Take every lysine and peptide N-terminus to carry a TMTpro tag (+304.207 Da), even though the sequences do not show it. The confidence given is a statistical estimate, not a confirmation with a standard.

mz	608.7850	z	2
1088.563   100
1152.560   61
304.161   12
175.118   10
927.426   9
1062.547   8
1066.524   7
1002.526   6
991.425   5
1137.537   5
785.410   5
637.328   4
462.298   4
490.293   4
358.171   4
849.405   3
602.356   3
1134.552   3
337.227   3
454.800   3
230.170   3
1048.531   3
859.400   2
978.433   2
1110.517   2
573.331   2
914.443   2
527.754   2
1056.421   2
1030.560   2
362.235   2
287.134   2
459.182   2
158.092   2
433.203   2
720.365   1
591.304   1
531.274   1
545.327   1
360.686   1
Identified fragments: 175.118: y(1), 304.161: y(2), 433.203: y(3), 362.235: b(1), 490.293: b(2), 637.328: b(3), 158.092: y(1)-NH3, 287.134: y(2)-NH3, 573.331: b(3)-CH4SO, 720.365: b(4)-CH4SO, 849.405: b(5)-CH4SO, 462.298: a(2)
ID: GQM[+15.9949]M[+15.9949]EER (90%)
Elemental formula: C41[13C]7H82N12[15N]2O18S2 | Theoretical neutral mass: 1215.5548 Da | Precursor mass error: +0.5 ppm | Explained intensity: 16% | Bond coverage: 6 of 6 | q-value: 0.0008 | Order not fixed by the main ion series: none

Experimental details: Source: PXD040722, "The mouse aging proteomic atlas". Species of origin: Mus musculus. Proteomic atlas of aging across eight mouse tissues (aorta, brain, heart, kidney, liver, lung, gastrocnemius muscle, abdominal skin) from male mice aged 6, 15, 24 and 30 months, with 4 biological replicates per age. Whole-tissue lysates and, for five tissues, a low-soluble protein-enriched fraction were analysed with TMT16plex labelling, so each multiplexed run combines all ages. Sample details: strain: C57BL/6J; genotype: wild type; mixed in run: ages 6, 15, 24 and 30 months. Proteolysis: trypsin. Tandem mass spectra were obtained on Orbitrap Fusion Lumos.